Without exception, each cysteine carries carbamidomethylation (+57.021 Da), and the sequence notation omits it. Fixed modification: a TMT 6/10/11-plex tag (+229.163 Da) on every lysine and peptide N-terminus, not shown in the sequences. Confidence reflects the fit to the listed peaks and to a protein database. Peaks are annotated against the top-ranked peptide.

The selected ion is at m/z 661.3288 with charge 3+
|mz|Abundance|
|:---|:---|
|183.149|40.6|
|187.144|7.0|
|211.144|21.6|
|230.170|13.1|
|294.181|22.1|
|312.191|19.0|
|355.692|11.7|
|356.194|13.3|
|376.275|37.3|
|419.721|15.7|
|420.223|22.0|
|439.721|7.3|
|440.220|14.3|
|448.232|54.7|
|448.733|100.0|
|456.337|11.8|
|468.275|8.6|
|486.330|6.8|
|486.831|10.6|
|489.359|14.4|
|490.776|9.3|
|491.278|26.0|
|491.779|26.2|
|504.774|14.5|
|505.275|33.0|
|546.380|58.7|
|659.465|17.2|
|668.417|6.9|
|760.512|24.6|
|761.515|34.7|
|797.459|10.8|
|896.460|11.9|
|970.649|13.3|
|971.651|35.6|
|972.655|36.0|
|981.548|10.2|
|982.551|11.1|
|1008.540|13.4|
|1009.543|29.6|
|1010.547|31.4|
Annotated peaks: 230.170 (whole tag); 456.337 (b2); 668.417 (b4); 797.459 (b5)
Assignment: LLPDEAATDSFAEM[Oxidation]AR
Confidence in the match: tentative
Close rivals: none
Apparently also in the isolation window: THNQQGLPITLGLK/3 at m/z 660.07, with 376.275 (y1); 468.275 (b2); 489.359 (y2); 546.380 (y3); 659.465 (y4); 760.512 (y5); 970.649 (y7); 1008.540 (b7)

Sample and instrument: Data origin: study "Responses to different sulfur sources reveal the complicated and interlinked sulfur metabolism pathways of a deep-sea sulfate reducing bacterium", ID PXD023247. This sample is of Oceanidesulfovibrio marinus origin. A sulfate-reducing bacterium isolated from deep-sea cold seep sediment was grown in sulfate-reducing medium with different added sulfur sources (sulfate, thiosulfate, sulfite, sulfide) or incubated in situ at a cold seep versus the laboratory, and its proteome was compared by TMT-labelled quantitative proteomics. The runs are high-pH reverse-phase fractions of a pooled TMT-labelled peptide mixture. Experimental condition: run type: fraction series; strain: CS1; material: cells. Digestion enzyme: trypsin. Run on Q Exactive Plus, fragmented with HCD.